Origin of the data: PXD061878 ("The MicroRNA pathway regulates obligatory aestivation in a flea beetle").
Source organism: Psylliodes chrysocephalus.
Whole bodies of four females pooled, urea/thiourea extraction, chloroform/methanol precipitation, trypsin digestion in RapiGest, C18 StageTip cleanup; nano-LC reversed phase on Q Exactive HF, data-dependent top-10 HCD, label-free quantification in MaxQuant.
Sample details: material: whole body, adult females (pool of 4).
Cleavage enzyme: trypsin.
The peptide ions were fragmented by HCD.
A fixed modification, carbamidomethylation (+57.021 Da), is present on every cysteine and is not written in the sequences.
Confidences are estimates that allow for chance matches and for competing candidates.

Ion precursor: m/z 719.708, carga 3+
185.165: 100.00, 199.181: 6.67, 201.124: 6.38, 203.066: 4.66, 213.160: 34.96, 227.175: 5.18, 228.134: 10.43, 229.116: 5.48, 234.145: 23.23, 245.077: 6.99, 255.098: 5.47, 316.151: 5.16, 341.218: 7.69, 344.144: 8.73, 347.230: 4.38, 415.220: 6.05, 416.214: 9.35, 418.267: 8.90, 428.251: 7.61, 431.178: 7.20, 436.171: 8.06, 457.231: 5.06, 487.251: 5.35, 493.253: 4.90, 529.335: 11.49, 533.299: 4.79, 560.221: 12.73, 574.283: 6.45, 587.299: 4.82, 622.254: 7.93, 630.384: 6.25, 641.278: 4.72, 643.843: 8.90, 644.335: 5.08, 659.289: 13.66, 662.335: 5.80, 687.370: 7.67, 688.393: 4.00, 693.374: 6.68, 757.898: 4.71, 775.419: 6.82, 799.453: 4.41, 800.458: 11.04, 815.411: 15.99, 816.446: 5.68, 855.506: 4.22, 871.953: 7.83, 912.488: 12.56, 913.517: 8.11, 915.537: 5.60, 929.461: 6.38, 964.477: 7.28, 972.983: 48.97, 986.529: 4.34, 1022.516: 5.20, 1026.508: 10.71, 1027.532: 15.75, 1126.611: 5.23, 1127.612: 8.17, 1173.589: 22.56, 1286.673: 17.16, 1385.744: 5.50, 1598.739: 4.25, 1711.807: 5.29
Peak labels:
- y2 +SK, 234.145
- y3 +I, 347.230
- y4 +A, 418.267
- y5 +D, 533.299
- y6 +E, 662.335
- y7 +L, 775.419
- y8 +H, 912.488
- y10 +FN, 1173.589
- y10^2, 587.299
- y11 +I, 1286.673
- y11^2, 643.843
- y12 +V, 1385.744
- y12^2, 693.374
- y13^2 +E, 757.898
- y14^2 +D, 815.411
- y15^2 +I, 871.953
- y16^2 +D, 929.461
- y17^2 +S, 972.983
- y18^2 +V, 1022.516
- b2 +LV, 213.160
- b4 +SD, 415.220
- y4-NH3^2, 201.124
- y17-NH3^2, 964.477
- a2, 185.165
- internal SD, 203.066
- internal DI, 229.116
- internal DE, 245.077
- internal SDI, 316.151
- internal DID, 344.144
- internal SDID, 431.178
- internal IDEV, 457.231
Interpretation: LVSDIDEVIFNHLEDAISK
P(correct): 0.99
Other contenders: -
Modifications: none
Chemical formula: C96H153N23O33
Calculated monoisotopic mass: 2156.1001 Da
Cleavages seen: 16 of 18
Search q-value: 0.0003
Observed mass: 2156.102 Da